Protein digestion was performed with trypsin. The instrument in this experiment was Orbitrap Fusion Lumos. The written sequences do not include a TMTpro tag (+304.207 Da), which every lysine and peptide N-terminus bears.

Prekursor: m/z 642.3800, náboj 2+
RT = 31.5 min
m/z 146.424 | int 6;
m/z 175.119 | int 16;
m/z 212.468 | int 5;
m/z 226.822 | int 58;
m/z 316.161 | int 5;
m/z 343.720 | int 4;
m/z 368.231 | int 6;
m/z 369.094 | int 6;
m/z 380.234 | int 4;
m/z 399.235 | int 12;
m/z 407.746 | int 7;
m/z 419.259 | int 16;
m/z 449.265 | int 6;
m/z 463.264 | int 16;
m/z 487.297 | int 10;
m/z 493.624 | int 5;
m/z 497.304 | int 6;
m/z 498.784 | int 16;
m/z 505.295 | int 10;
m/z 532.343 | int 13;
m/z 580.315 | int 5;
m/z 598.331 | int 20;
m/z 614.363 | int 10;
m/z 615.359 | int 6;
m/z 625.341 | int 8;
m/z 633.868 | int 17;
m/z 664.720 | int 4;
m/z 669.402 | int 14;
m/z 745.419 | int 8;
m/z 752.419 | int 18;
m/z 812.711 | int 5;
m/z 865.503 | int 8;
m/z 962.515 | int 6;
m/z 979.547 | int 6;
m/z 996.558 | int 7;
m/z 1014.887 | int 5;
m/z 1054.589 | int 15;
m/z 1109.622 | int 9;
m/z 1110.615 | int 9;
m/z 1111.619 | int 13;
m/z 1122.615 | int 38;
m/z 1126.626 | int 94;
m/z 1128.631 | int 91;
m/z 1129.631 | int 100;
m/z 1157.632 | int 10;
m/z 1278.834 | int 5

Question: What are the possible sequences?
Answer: NIHQQALR
Probability correct: 99%

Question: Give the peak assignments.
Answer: 175.12: y1 +R; 487.30: y4 +QAL; 615.36: y5 +Q; 752.42: y6 +H; 865.50: y7 +I; 419.26: b1 +N; 532.34: b2 +I; 669.40: b3 +H; 399.24: b4(2+) +Q; 463.26: b5(2+) +Q; 996.56: b6 +A; 498.78: b6(2+); 598.33: y5-NH3; 633.87: precursor-NH3(2+)

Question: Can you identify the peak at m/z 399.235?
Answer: m/z 399.235 is identified as b4(2+), representing the first 4 residues (NIHQ), charge 2+.

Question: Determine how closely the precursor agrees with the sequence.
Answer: The error is +1.9 ppm, given a calculated m/z of 642.3788.

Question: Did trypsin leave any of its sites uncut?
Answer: None.

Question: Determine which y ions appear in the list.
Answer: y1, y4, y5, y6 and y7.